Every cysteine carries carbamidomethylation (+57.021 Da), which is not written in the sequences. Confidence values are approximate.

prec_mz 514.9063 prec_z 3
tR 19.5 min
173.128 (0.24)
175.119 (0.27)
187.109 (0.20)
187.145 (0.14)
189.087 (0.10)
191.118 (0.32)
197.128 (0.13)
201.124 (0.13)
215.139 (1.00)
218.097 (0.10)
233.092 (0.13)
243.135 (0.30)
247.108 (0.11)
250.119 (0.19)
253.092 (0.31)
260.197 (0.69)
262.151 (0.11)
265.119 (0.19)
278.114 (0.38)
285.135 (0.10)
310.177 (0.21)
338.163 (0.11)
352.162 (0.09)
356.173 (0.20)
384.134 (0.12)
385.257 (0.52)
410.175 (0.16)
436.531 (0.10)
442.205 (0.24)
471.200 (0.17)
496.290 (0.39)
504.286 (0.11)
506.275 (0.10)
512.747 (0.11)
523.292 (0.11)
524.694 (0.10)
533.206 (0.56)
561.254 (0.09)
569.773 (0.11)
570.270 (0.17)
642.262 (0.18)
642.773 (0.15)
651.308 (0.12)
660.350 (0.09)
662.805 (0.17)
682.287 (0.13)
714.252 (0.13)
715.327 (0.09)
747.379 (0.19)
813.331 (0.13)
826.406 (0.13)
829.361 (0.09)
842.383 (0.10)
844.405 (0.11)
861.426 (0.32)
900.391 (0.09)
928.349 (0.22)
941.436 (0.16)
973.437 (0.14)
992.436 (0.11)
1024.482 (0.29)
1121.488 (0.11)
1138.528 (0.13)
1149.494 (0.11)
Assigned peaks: [(191.118, "a2"), (260.197, "y2"), (338.163, "b3-18"), (356.173, "b3"), (442.205, "y11^3+"), (471.200, "b4"), (570.270, "b5"), (642.262, "b11^2+"), (662.805, "y11^2+"), (900.391, "b8"), (973.437, "y8")]
Call: AFHDVSENHMDLK (0.99)
Theoretical neutral mass: 1541.6933 Da
Mass error: +2.5 ppm
Intensity explained: 20%
Bonds covered: 6 of 12
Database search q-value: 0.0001
Observed mass: 1541.697 Da

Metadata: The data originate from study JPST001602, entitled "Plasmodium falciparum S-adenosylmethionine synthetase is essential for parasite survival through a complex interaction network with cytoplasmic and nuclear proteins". Digest: trypsin. Fragmentation: HCD.